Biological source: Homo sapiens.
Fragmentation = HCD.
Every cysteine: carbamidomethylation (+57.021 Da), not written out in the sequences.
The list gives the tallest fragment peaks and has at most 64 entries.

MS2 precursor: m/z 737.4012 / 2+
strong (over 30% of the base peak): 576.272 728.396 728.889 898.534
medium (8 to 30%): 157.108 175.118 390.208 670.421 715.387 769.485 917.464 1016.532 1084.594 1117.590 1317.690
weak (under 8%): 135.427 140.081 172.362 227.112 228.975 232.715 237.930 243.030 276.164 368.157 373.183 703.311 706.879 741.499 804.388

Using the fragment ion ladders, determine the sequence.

The precursor at m/z 737.4012, charge 2+, has a neutral mass of 1472.788 Da.

y series read C-terminus first; origin at water plus a proton (19.018):
y1 175.118: +156.100 = R
y2 276.164: +101.046 = T
y3 390.208: +114.044 = N
y? 576.272: +186.064 = a gap consistent with W, or A + D, or E + G
y? 804.388: +228.116 = a gap consistent with D + L/I, or E + V
y? 917.464: +113.076 = L/I
y? 1016.532: +99.068 = V
y? 1117.590: +101.058 = T
y? 1317.690: +200.100 = a gap consistent with L/I + S, or T + V
Step from the last y ion to MH+: 156.11 = R

From the N-terminus, the b series, with one proton (1.007) as its origin:
b? 670.421: +669.414 = a gap (residues unknown)
b? 769.485: +99.064 = V
b? 898.534: +129.049 = E
b? 1084.594: +186.060 = a gap consistent with W, or A + D, or E + G
Gap from the last b ion to MH+ - H2O: 371.19 = a gap (residues unknown)

So far the sequence reads R[200.100]TVLVE[186.060]NTR, with masses in place of the unread parts. L = Leu or Ile.

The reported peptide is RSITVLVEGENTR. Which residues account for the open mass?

SI accounts for the 200.100 gap (calc. 200.116).
GE accounts for the 186.060 gap (calc. 186.064).
Total: 1472.795 Da calculated, 1472.788 Da from the precursor.

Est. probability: 99%
Peak identities: 175.118 y(1), 276.164 y(2), 390.208 y(3), 576.272 y(5), 804.388 y(7), 917.464 y(8), 1016.532 y(9), 1117.590 y(10), 1317.690 y(12), 670.421 b(6), 769.485 b(7), 898.534 b(8), 1084.594 b(10), 157.108 y(1)-H2O, 373.183 y(3)-NH3, 227.112 b(2)-NH3, 741.499 a(7), 728.396 p-H2O 2+, 728.889 p-NH3 2+